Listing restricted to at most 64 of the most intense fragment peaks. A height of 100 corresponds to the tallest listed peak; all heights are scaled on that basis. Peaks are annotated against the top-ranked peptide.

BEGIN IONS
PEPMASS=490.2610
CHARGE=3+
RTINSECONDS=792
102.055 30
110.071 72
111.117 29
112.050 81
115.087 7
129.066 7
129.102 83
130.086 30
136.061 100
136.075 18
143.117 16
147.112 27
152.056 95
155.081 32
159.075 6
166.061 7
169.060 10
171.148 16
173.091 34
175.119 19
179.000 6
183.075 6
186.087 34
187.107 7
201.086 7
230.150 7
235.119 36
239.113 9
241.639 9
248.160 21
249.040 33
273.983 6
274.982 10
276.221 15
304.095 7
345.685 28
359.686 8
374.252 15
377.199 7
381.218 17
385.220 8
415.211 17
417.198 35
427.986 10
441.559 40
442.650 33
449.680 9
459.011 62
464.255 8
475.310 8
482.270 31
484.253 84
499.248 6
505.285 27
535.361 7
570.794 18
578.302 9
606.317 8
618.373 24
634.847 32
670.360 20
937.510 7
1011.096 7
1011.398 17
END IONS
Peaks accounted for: y1 +K at 147.112, y3 +AR at 374.252, y4 +M at 505.285, y5 +L at 618.373, y9(2+) at 578.302, y10(2+) +L at 634.847, y11(2+) +A at 670.360, b2 +EA at 201.086, y1-H2O at 129.102, y1-NH3 at 130.086, b2-H2O at 183.075, b6-H2O(2+) at 359.686, b7-H2O(2+) at 417.198, a1 at 102.055, a2 at 173.091, p-H2O(3+) at 484.253, immonium H at 110.071
Candidates:
- EALERHDLMARK (confidence 0.99)
Modified residues: none; Explained intensity: 35%; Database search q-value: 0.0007; Neutral mass: 1467.761 Da

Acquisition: The biological source of the sample is Caulobacter vibrioides NA1000. Sample details: strain: NA1000; material: cells; genotype: wild type; time: exponential phase; medium: PYE; extract: SCX fraction, IMAC phosphopeptide enrichment. Cleavage enzyme: trypsin. Instrument and fragmentation method: Q Exactive, HCD.